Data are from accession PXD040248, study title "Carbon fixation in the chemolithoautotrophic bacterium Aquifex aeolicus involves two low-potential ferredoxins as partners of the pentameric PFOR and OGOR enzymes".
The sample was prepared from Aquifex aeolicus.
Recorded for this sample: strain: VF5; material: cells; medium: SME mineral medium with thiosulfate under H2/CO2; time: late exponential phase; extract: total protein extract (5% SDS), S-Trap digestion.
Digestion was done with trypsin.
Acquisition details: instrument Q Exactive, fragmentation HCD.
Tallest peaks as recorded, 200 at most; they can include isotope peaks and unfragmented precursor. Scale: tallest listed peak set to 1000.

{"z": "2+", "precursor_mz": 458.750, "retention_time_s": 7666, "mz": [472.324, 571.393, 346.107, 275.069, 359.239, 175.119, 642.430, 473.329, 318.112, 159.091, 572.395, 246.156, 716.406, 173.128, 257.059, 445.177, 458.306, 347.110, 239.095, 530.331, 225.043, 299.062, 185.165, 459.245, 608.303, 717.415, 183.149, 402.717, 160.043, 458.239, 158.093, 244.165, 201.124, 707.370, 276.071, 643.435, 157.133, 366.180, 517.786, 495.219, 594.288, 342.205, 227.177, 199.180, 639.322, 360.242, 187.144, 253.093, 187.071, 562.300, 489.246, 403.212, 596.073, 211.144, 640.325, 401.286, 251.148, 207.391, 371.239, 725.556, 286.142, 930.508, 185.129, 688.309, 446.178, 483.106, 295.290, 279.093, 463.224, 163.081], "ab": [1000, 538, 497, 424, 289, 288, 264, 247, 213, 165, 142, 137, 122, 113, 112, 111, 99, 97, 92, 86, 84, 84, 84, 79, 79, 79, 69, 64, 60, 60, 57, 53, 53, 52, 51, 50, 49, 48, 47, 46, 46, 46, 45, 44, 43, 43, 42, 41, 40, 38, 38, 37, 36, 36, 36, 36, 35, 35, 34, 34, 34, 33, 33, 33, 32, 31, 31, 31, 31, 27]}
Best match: [+27.9949]-MDAVLLAR
Confidence in the match: strong, 90%
Modifications: formylation on the N-terminus
Chemical formula: C39H69N11O12S
Calculated monoisotopic mass: 915.4848 Da
Share of listed intensity explained: 66%
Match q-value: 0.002
Species: Aquifex aeolicus
Neutral mass: 915.485 Da
Residues whose order the peaks leave open: none
Annotation: 472.324 y4; 571.393 y5; 346.107 b3; 275.069 b2; 359.239 y3; 175.119 y1; 642.430 y6; 473.329 y4 13C; 318.112 a3; 572.395 y5 13C; 246.156 y2; 257.059 b2-18; 445.177 b4; 347.110 b3 13C; 160.043 b1; 158.093 y1-17; 276.071 b2 13C; 643.435 y6 13C; 157.133 int(LA-28); 227.177 int(LL); 199.180 int(LL-28); 360.242 y3 13C; 187.071 int(DA); 286.142 int(DAV); 185.129 int(LA); 446.178 b4 13C